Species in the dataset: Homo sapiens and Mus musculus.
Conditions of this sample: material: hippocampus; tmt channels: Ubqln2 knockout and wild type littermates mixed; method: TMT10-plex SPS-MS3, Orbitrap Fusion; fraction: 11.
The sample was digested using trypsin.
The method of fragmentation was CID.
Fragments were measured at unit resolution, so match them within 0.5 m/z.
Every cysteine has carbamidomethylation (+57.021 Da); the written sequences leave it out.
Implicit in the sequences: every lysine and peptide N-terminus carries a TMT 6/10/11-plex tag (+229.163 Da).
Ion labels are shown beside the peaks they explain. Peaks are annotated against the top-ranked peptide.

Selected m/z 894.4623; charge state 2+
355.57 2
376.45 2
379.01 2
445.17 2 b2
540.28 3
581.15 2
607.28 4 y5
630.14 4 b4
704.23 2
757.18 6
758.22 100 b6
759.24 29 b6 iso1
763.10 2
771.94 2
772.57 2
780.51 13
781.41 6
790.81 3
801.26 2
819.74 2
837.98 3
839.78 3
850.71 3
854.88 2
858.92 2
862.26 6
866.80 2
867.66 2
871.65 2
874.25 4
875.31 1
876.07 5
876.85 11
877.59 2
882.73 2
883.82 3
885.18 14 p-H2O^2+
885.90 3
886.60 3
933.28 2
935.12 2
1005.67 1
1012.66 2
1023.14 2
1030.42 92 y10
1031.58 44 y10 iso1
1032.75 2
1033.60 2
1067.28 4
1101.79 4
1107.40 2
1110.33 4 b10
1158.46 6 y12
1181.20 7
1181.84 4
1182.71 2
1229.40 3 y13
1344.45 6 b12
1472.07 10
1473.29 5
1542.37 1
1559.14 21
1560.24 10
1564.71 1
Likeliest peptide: NTNAGAPPGTAYQSPL (prob. 99%)
Error: +2.7 ppm
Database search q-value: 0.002
Precursor neutral mass: 1786.910 Da
Cleavage: one end was not made by the enzyme
Order not shown by the fragments: N1-T2, G5-A6, P7-T10, Q13-L16